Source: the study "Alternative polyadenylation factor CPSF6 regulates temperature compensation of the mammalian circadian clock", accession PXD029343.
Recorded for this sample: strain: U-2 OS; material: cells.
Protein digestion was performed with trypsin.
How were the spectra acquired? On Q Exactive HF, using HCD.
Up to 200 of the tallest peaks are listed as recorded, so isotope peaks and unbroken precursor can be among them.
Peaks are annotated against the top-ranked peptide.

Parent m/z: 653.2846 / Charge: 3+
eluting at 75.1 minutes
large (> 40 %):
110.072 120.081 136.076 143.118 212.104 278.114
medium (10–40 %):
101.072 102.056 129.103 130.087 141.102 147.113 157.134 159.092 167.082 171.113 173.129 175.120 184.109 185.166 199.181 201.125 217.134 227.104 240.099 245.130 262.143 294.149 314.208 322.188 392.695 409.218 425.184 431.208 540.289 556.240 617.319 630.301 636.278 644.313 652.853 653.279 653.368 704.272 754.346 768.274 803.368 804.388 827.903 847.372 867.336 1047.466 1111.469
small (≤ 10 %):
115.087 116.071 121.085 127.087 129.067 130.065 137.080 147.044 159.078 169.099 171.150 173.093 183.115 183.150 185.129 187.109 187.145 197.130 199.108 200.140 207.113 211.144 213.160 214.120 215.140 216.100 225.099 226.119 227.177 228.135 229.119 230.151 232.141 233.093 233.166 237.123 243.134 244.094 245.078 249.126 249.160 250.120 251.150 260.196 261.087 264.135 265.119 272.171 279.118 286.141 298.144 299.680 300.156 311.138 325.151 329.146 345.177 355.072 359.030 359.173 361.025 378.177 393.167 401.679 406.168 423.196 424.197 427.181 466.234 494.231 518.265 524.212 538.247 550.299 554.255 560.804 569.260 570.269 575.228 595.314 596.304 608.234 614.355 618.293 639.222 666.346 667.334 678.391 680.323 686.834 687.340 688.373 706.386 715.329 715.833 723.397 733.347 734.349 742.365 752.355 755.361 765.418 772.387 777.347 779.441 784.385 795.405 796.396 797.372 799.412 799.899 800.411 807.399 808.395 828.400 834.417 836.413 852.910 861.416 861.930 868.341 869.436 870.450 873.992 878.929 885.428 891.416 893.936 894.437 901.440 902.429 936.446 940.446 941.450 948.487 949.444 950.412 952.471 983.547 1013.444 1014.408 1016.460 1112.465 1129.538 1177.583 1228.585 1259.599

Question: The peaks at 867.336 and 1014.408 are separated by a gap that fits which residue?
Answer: They sit 147.072 apart, and that matches phenylalanine (F) (residue mass 147.068).

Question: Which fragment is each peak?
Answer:
y1 +K	147.113
y2 +D	262.143
y4 +DM(+15.99)	524.212
y5 +D	639.222
y6 +E	768.274
y7 +V	867.336
y8 +F	1014.408
y9 +P	1111.469
y9²⁺	556.240
b2 +YN	278.114
b3 +F	425.184
b5 +PN	636.278
b6 +P	733.347
b7 +N	847.372
y1-H2O	129.103
y1-NH3	130.087
y3-CH4SO	345.177
y6-CH4SO	704.272
y8-CH4SO	950.412
y9-CH4SO	1047.466
b2-NH3	261.087
b6-H2O	715.329
a2	250.120
p³⁺	653.279
internal NFP	359.173
imm(E)	102.056
imm(F)	120.081
imm(Y)	136.076
imm(F) 13C	121.085
imm(Y) 13C	137.080
b2 13C	279.118
y7 13C	868.341
y9 13C	1112.465

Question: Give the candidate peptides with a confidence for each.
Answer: YNFPNPNPFVEDDM(+15.99)DK
Posterior probability: 99%